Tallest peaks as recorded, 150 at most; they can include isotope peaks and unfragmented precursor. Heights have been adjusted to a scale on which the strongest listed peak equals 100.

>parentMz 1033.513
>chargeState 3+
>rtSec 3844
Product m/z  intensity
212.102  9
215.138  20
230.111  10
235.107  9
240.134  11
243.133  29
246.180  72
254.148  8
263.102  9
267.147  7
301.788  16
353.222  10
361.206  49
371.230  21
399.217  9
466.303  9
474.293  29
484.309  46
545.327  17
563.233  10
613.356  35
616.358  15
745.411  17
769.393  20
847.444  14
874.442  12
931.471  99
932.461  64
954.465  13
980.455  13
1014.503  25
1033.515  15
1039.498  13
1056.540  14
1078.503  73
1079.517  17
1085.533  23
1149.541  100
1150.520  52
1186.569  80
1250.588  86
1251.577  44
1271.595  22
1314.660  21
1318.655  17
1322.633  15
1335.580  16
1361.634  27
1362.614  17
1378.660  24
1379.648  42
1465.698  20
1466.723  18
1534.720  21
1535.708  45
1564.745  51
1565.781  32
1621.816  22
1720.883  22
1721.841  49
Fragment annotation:
212.102,internal QT-H2O
215.138,a2
230.111,internal QT
235.107,internal DF-CO
243.133,b2
246.180,y2
263.102,internal DF
353.222,b3-H2O
361.206,y3
371.230,b3
466.303,b4-H2O
474.293,y4
484.309,b4
545.327,y5
613.356,b5
616.358,y6
745.411,y7
874.442,y8
931.471,y9
1014.503,y10-CH4SO
1033.515,precursor^3
1056.540,b9
1078.503,y10
1149.541,y11
1250.588,y12
1318.655,b11
1361.634,y13-NH3
1378.660,y13
1465.698,b12
1534.720,y15
1621.816,b14
1720.883,b15
Ranking:
1) IEKLEEEGKDFFVGVQTAM(ox)GEEAAIDVK (prob. 99%)
Modified residues: oxidation on M19 | Formula: C136H216N32O48S | Share of listed intensity explained: 57% | Backbone bonds with an ion: 21 of 27 | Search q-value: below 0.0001 | Species: Sordaria macrospora | Residues whose order the peaks leave open: I1-E2, E6-K9, D10-F11, V27-K28

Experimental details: Sampled organism(s): Sordaria macrospora. The sample: strain: R19027 (wild type); genotype: wild type; genome: PRJNA391581; material: mycelium; time: 7 days; medium: BMM liquid medium; method: trypsin digestion, pH 8. Digestion of the proteins employed trypsin.